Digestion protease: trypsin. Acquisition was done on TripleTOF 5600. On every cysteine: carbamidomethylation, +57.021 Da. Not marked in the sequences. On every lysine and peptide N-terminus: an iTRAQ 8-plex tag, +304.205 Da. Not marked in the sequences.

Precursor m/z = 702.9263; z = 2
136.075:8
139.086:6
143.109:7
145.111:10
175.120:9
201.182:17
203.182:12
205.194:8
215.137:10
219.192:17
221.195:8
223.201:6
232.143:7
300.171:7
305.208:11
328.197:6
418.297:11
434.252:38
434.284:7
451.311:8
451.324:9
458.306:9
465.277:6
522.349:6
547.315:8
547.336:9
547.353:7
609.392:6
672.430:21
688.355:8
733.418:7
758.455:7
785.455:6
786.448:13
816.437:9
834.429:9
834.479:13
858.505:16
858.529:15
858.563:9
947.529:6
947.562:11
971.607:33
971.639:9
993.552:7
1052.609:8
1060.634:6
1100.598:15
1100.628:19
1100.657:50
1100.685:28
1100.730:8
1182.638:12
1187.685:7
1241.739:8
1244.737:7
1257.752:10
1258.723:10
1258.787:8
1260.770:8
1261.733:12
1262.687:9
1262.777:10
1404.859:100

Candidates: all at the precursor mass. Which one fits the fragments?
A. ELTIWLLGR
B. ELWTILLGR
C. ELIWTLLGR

Select B (ELWTILLGR). Matched b and y ions per candidate: 9 for A, 12 for B and 9 for C.

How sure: secure
Identified fragments:
parent	1404.86
b1	434.25
y8	971.61
y6	672.43
y7	858.53
b4	834.48
b5	947.56
y4	458.31
b2	547.34
y1	175.12
b3	733.42
y2	232.14
y3-NH3	328.20
b6	1060.63